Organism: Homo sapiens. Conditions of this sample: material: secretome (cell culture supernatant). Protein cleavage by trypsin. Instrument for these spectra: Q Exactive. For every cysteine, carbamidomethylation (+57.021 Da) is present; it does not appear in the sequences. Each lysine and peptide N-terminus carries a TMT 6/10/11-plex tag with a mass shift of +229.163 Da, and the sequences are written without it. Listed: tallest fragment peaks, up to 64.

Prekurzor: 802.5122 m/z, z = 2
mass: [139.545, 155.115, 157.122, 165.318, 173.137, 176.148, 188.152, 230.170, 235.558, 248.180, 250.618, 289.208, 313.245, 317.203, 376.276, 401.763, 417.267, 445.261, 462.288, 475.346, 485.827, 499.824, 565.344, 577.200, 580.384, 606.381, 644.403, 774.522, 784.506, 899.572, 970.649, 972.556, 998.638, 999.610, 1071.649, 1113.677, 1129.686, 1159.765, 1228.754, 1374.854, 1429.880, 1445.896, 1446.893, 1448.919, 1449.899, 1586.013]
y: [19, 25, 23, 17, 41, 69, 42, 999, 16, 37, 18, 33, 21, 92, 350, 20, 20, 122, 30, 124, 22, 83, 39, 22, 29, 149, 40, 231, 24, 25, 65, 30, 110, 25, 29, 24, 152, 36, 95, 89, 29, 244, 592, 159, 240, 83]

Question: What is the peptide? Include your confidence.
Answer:
1. SQKPVMVK (firm)

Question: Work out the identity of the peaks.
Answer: y1+ = 376.276, y2+ = 475.346, y3+ = 606.381, y5++ = 401.763, y6+ = 1159.765, y6++ = 580.384, b1+ = 317.203, b2+ = 445.261, b4+ = 899.572, b5+ = 998.638, b5++ = 499.824, b6+ = 1129.686, b6++ = 565.344, b7+ = 1228.754, b3-H2O+ = 784.506, a1+ = 289.208, a2+ = 417.267, a3+ = 774.522, a5+ = 970.649, whole tag = 230.170

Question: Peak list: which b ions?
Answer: b1, b2, b4, b5, b6 and b7.